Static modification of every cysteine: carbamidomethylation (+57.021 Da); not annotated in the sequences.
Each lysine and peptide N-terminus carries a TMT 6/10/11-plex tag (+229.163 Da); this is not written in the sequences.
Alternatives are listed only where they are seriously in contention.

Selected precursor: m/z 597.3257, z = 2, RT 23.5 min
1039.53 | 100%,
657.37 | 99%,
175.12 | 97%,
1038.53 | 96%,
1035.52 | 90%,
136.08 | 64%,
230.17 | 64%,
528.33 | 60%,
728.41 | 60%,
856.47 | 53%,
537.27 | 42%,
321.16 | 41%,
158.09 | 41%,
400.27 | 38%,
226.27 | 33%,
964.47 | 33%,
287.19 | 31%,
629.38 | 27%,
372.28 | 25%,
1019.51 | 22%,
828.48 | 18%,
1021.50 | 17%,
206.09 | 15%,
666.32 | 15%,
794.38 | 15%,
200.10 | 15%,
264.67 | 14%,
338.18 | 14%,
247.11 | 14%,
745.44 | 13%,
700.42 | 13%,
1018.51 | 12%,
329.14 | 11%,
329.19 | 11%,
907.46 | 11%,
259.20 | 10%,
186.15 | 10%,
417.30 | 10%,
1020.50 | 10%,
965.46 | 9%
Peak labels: 175.12 is y1 +R; 338.18 is y2 +Y; 537.27 is y4 +AQ; 666.32 is y5 +E; 794.38 is y6 +Q; 907.46 is y7 +L; 287.19 is b1 +G; 400.27 is b2 +L; 528.33 is b3 +Q; 657.37 is b4 +E; 728.41 is b5 +A; 856.47 is b6 +Q; 158.09 is y1-NH3; 321.16 is y2-NH3; 259.20 is a1; 372.28 is a2; 629.38 is a4; 700.42 is a5; 828.48 is a6; 200.10 is AQ internal; 329.14 is QEA internal; 136.08 is imm(Y); 230.17 is intact tag
Candidate: GLQEAQYR (prob. 99%)
Modified residues: only the fixed ones; Formula: C49[13C]4H85N14[15N]O16; Precursor error: -2.9 ppm; Intensity explained: 63%; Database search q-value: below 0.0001; Source protein: Probable ATP-dependent RNA helicase DDX10 (DDX10, Q13206); Residues: 83-90; Protein's organism: Homo sapiens; Order not fixed by the main ion series: none

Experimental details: The sample was prepared from Homo sapiens. Sample conditions: strain: SaOS-2; material: osteosarcoma cells; tmt mix: MST4 overexpression and empty vector control, three replicates each. Digestion of the proteins employed trypsin. Which instrument and fragmentation? Orbitrap Fusion and HCD.